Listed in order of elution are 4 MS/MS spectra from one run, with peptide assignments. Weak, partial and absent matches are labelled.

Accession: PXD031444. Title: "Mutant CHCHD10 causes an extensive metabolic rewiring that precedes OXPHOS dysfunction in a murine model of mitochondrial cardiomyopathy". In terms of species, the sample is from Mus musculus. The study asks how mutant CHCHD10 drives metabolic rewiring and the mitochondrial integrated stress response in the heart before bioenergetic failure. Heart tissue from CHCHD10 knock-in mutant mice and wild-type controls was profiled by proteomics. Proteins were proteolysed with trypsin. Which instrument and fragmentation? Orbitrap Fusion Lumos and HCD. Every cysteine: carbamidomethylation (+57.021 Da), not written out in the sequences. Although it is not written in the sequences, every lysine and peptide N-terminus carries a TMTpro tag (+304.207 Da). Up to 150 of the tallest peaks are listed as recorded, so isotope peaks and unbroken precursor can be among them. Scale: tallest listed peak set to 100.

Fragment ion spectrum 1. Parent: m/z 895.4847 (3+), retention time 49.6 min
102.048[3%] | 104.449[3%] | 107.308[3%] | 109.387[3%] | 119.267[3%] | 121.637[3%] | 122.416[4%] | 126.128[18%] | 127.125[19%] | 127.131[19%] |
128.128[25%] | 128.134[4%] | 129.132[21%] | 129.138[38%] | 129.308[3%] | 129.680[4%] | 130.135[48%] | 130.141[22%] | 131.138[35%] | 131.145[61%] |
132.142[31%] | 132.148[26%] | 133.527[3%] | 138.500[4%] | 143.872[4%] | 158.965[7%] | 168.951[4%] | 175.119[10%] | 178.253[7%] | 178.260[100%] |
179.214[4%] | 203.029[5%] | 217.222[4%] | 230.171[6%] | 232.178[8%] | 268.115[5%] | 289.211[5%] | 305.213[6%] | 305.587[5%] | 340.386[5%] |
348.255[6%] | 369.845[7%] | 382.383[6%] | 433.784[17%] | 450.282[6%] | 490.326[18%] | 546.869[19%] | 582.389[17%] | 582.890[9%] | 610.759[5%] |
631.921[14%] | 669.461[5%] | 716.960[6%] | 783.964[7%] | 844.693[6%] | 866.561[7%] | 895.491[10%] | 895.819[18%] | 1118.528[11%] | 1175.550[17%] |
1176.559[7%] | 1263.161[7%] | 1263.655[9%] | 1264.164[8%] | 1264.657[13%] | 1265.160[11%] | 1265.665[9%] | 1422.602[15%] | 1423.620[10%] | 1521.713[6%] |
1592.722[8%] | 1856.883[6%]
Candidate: KEIIAVSCGPSQCQETIR
Estimated probability: 0.90
Could also be: none
Formula: C101[13C]14H196N28[15N]4O36S2
Precursor error: +1.5 ppm
Peaks accounted for:
175.119	y1
1118.528	y9
1175.550	y10
1422.602	y12
1592.722	y14
866.561	b2
433.784	b2 2+
490.326	b3 2+
546.869	b4 2+
582.389	b5 2+
631.921	b6 2+
783.964	b9 2+
895.491	precursor 3+
305.213	whole tag
126.128	reporter
127.125	reporter
127.131	reporter
128.128	reporter
128.134	reporter
129.132	reporter
129.138	reporter
130.135	reporter
130.141	reporter
131.138	reporter
131.145	reporter
132.142	reporter
132.148	reporter
582.890	b5 2+ 13C
895.819	precursor 3+ 13C
1176.559	y10 13C

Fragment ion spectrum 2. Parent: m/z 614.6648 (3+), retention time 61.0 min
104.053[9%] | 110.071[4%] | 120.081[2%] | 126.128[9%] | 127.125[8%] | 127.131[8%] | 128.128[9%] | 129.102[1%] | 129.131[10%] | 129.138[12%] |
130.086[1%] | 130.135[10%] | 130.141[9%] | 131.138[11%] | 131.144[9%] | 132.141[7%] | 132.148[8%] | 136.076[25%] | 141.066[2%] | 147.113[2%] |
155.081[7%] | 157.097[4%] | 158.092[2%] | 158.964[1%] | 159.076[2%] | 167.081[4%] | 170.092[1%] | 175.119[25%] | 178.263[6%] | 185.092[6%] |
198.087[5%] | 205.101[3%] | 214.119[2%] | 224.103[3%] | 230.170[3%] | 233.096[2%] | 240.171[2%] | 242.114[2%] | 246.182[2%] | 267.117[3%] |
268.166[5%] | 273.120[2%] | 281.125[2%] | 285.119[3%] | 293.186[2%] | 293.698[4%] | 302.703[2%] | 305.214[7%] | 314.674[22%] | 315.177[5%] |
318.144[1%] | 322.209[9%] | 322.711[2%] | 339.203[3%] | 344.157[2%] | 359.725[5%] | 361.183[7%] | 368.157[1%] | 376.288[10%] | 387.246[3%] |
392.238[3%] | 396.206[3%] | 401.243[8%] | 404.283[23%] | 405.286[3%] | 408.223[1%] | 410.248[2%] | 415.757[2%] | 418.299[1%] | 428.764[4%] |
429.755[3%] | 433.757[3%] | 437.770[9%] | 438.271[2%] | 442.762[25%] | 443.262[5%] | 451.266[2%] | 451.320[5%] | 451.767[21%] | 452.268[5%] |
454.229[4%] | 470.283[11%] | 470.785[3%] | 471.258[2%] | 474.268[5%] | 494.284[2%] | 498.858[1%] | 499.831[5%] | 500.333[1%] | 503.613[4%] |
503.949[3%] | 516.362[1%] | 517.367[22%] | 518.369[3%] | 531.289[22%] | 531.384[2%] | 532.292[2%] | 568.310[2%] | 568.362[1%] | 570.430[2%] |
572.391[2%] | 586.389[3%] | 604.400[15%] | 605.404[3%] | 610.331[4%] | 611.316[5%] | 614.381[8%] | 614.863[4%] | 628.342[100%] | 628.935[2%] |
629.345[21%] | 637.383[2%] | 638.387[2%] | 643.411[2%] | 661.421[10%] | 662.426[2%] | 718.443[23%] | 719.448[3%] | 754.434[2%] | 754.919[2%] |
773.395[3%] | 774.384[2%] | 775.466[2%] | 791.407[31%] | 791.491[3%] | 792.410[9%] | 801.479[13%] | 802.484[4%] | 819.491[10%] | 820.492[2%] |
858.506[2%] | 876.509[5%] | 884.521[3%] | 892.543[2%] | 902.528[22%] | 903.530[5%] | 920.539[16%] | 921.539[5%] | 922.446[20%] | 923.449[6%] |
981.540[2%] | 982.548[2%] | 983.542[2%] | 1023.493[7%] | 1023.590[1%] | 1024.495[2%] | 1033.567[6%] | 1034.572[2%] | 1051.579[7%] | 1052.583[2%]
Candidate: VLSGGTTMYPGIADR
Estimated probability: 0.50
Could also be: VLSGGTTMYPGLADR (confidence 0.50)
Peaks accounted for, assuming the first:
175.119	y1
361.183	y3
474.268	y4
531.289	y5
628.342	y6
314.674	y6 2+
791.407	y7
396.206	y7 2+
922.446	y8
1023.493	y9
404.283	b1
517.367	b2
604.400	b3
661.421	b4
718.443	b5
819.491	b6
920.539	b7
1051.579	b8
158.092	y1-NH3
273.120	y2-NH3
344.157	y3-NH3
610.331	y6-H2O
611.316	y6-NH3
773.395	y7-H2O
774.384	y7-NH3
586.389	b3-H2O
643.411	b4-H2O
801.479	b6-H2O
902.528	b7-H2O
1033.567	b8-H2O
376.288	a1
791.491	a6
892.543	a7
1023.590	a8
141.066	internal-GT-H2O
155.081	internal-PG
159.076	internal-GT
205.101	internal-TM-CO
233.096	internal-TM
268.166	internal-PGI
318.144	internal-YPG
339.203	internal-PGIA
454.229	internal-PGIAD
104.053	imm(M)
136.076	imm(Y)
305.214	whole tag
126.128	reporter
127.125	reporter
127.131	reporter
128.128	reporter
129.131	reporter
129.138	reporter
130.135	reporter
130.141	reporter
131.138	reporter
131.144	reporter
132.141	reporter
132.148	reporter
315.177	y6 2+ 13C
405.286	b1 13C
518.369	b2 13C
532.292	y5 13C
605.404	b3 13C
629.345	y6 13C
662.426	b4 13C
719.448	b5 13C
792.410	y7 13C
802.484	b6-H2O 13C
820.492	b6 13C
903.530	b7-H2O 13C
921.539	b7 13C
923.449	y8 13C
1024.495	y9 13C
1034.572	b8-H2O 13C
1052.583	b8 13C

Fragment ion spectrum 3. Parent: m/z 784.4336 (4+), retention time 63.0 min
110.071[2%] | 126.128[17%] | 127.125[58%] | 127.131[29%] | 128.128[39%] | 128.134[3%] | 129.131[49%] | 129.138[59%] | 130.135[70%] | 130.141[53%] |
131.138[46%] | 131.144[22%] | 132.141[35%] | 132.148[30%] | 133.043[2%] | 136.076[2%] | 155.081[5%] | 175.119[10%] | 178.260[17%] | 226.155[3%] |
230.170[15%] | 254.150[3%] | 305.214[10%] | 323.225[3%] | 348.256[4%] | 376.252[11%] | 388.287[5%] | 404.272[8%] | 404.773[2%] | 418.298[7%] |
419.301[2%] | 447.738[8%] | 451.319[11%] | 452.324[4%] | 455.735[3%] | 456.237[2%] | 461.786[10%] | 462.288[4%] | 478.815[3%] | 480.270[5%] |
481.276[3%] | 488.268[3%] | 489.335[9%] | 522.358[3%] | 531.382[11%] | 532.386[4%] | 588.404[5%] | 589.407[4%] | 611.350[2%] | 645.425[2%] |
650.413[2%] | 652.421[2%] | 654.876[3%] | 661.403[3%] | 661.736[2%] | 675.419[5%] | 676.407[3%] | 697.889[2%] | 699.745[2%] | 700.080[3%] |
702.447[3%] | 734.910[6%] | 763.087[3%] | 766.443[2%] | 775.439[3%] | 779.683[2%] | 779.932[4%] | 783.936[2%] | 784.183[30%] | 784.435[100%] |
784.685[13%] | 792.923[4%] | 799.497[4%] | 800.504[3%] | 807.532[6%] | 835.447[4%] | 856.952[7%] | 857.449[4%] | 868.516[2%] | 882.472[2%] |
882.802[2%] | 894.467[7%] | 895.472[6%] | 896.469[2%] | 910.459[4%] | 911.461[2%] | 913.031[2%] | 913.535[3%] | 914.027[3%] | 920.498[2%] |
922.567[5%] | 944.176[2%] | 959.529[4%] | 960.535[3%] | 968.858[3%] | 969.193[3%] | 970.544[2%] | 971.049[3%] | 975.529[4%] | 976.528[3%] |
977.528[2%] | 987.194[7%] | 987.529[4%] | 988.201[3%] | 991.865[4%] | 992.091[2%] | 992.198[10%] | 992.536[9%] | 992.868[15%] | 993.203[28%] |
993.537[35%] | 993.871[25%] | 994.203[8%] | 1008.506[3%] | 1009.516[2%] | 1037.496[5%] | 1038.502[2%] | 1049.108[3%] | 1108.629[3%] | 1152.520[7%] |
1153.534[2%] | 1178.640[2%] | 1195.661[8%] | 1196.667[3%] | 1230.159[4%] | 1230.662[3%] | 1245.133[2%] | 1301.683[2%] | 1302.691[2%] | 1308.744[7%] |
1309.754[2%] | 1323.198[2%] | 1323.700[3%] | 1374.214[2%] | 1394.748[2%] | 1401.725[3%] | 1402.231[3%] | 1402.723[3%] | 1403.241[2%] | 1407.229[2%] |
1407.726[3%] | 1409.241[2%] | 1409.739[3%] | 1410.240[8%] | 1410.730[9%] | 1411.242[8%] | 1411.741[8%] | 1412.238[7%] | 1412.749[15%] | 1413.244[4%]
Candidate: ALWCSDDKQILSADDKTVR selected as M+1
Estimated probability: 0.99
Could also be: none
Formula: C118[13C]21H228N30[15N]6O42S
Peaks accounted for:
175.119	y1
807.532	y4
404.272	y4 2+
922.567	y5
461.786	y5 2+
1108.629	y7
1195.661	y8
1308.744	y9
654.876	y9 2+
775.439	y11 2+
661.403	y12 3+
1049.108	y13 2+
699.745	y13 3+
1230.159	y16 2+
1323.198	y17 2+
882.472	y17 3+
376.252	b1
489.335	b2
675.419	b3
835.447	b4
1037.496	b6
1152.520	b7
792.923	b8 2+
856.952	b9 2+
987.194	b18 3+
1178.640	y8-NH3
766.443	y11-H2O 2+
348.256	a1
1009.516	a6
779.683	precursor-H2O 4+
779.932	precursor-NH3 4+
784.183	precursor 4+
133.043	imm(C(cam))
305.214	whole tag
126.128	reporter
127.125	reporter
127.131	reporter
128.128	reporter
128.134	reporter
129.131	reporter
129.138	reporter
130.135	reporter
130.141	reporter
131.138	reporter
131.144	reporter
132.141	reporter
132.148	reporter
404.773	y4 2+ 13C
462.288	y5 2+ 13C
661.736	y12 3+ 13C
700.080	y13 3+ 13C
784.435	precursor 4+ 13C
784.685	precursor 4+ 13C2
857.449	b9 2+ 13C
882.802	y17 3+ 13C
987.529	b18 3+ 13C
1038.502	b6 13C
1196.667	y8 13C
1230.662	y16 2+ 13C
1309.754	y9 13C
1323.700	y17 2+ 13C

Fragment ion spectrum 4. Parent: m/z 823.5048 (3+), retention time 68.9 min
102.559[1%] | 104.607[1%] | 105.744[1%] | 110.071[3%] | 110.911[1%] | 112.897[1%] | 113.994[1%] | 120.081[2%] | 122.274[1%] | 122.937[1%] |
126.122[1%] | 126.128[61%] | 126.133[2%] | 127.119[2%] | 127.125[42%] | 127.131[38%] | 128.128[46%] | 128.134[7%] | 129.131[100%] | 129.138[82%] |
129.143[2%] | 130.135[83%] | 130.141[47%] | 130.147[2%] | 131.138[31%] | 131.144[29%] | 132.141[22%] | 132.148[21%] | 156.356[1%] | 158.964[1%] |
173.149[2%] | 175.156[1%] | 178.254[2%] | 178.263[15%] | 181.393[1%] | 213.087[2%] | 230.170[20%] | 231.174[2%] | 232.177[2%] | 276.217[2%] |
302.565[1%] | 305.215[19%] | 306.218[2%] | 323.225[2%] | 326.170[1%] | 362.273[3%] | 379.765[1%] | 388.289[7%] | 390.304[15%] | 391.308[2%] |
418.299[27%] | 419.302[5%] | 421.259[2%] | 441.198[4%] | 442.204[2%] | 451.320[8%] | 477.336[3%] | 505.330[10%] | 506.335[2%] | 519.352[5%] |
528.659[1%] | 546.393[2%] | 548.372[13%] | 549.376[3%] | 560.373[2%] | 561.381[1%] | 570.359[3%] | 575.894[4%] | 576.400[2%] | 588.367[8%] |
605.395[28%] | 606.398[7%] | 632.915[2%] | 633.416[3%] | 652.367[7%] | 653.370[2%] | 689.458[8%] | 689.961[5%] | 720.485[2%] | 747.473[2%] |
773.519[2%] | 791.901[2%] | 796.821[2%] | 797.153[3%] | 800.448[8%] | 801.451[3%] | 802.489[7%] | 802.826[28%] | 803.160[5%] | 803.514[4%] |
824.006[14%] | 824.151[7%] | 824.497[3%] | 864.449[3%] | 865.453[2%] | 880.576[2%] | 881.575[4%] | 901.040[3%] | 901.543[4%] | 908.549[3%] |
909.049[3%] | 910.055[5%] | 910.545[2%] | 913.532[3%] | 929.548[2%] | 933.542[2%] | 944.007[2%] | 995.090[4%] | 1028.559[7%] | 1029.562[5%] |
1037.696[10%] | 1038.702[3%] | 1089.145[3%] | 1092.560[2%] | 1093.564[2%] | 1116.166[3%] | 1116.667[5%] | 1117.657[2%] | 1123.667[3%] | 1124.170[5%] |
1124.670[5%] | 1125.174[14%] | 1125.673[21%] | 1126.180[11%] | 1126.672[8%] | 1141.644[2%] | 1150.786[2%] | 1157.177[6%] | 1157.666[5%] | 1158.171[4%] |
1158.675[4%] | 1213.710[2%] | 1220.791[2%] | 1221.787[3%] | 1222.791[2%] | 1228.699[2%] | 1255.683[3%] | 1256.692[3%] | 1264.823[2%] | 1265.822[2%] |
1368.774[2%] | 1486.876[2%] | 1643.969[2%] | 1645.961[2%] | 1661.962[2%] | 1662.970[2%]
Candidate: ISMPEIDLNLKGPK selected as M+1
Estimated probability: 0.90
Could also be: none
Formula: C93[13C]21H194N20[15N]6O30S
Peaks accounted for:
451.320	y1
548.372	y2
605.395	y3
1037.696	y4
519.352	y4 2+
1150.786	y5
575.894	y5 2+
1264.823	y6
632.915	y6 2+
689.458	y7 2+
803.514	y9 2+
418.299	b1
505.330	b2
588.367	y3-NH3
390.304	a1
477.336	a2
773.519	internal-LNLK
305.215	whole tag
126.122	reporter
126.128	reporter
126.133	reporter
127.119	reporter
127.125	reporter
127.131	reporter
128.128	reporter
128.134	reporter
129.131	reporter
129.138	reporter
129.143	reporter
130.135	reporter
130.141	reporter
130.147	reporter
131.138	reporter
131.144	reporter
132.141	reporter
132.148	reporter
306.218	whole tag 13C
391.308	a1 13C
419.302	b1 13C
506.335	b2 13C
549.376	y2 13C
576.400	y5 2+ 13C
606.398	y3 13C
633.416	y6 2+ 13C
689.961	y7 2+ 13C
1038.702	y4 13C
1265.822	y6 13C